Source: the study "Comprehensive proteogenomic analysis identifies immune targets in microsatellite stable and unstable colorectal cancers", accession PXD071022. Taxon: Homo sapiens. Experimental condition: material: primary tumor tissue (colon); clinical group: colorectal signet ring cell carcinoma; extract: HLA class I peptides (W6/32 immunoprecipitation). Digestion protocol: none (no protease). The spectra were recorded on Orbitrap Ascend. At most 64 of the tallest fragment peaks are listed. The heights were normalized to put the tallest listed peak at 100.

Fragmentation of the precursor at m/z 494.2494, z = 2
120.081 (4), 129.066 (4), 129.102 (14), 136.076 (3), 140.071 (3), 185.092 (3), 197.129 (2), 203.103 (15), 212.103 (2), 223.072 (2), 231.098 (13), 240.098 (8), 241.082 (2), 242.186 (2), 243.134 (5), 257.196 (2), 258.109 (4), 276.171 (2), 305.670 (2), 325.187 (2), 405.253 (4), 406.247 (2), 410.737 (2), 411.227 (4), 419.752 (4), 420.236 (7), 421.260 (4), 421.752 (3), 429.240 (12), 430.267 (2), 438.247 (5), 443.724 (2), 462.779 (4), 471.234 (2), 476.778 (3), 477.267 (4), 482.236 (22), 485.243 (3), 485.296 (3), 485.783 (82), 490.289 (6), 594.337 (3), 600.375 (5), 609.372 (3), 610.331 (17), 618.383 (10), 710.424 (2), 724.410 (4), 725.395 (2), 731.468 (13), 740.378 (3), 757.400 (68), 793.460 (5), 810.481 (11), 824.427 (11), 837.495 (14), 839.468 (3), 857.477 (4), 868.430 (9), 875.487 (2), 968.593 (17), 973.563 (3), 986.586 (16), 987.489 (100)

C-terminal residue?
Residue: tyrosine (Y).

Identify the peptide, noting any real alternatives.
1) TEFKGRSY (confidence 98%)

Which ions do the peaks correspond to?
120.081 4 Imm-F
129.066 4 ?
129.102 14 ?
136.076 3 Imm-Y
140.071 3 ?
185.092 3 ?
197.129 2 ?
203.103 15 a2
212.103 2 ?
223.072 2 ?
231.098 13 b2
240.098 8 ?
241.082 2 ?
242.186 2 ?
243.134 5 ?
257.196 2 ?
258.109 4 ?
276.171 2 ?
305.670 2 y5^2+
325.187 2 ?
405.253 4 ?
406.247 2 ?
410.737 2 ?
411.227 4 ?
419.752 4 ?
420.236 7 ?
421.260 4 ?
421.752 3 ?
429.240 12 ?
430.267 2 ?
438.247 5 ?
443.724 2 y7^2+
462.779 4 ?
471.234 2 ?
476.778 3 ?
477.267 4 ?
482.236 22 y4
485.243 3 p-18^2+
485.296 3 ?
485.783 82 ?
490.289 6 ?
594.337 3 ?
600.375 5 ?
609.372 3 ?
610.331 17 y5
618.383 10 ?
710.424 2 ?
724.410 4 ?
725.395 2 ?
731.468 13 ?
740.378 3 y6-17
757.400 68 y6
793.460 5 ?
810.481 11 ?
824.427 11 ?
837.495 14 ?
839.468 3 ?
857.477 4 ?
868.430 9 y7-18
875.487 2 ?
968.593 17 ?
973.563 3 ?
986.586 16 ?
987.489 100 p

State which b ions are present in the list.
b2.